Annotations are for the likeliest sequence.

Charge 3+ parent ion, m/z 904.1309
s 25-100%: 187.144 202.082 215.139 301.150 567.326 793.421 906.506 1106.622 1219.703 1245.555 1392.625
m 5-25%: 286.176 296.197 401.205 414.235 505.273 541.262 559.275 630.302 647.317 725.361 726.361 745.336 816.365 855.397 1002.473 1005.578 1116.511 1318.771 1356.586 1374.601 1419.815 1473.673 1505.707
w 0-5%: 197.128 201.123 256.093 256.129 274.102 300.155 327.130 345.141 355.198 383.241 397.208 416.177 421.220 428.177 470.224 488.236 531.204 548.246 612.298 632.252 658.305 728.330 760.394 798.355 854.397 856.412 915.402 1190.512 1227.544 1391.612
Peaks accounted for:
  383.241 y3 +HVK
  567.326 y5 +PS
  793.421 y7 +PE
  397.208 y7(2+)
  906.506 y8 +L
  1005.578 y9 +V
  1106.622 y10 +T
  1219.703 y11 +I
  1318.771 y12 +V
  1419.815 y13 +T
  215.139 b2 +TL
  286.176 b3 +A
  401.205 b4 +D
  488.236 b5 +S
  559.275 b6 +A
  630.302 b7 +A
  745.336 b8 +D
  816.365 b9 +A
  1190.512 b13
  1392.625 b15 +TT
  197.128 b2-H2O
  470.224 b5-H2O
  541.262 b6-H2O
  612.298 b7-H2O
  798.355 b9-H2O
  1374.601 b15-H2O
  1473.673 b16-H2O
  187.144 a2
  201.123 int. TV
  256.093 int. ADS-H2O
  274.102 int. ADS
  300.155 int. LAD
  345.141 int. ADSA
  421.220 int. PSHV
  548.246 int. PEPSH
  647.317 int. PEPSHV
Candidate: TLADSAADASTDATTVITVLPEPSHVK (prob. 0.99)
PTMs: none
Calculated mass: 2709.3709 Da
Error: +0.0 ppm
Cleavages seen: 18 of 26
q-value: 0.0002
Stretches of unproven order: T1-L2, S10-A13, P21-E22, P23-S24, H25-K27

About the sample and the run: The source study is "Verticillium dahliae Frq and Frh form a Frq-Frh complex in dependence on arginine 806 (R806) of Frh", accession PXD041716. The biological source of the sample is Verticillium dahliae JR2. Sample conditions: strain: JR2; material: mycelium; medium: simulated xylem medium; time: 2 days; extract: GFP pull-down eluate. Digestion protease: trypsin. Acquisition instrument: Q Exactive HF. Processing: isotope clusters collapsed and converted to charge 1; other peaks left as measured.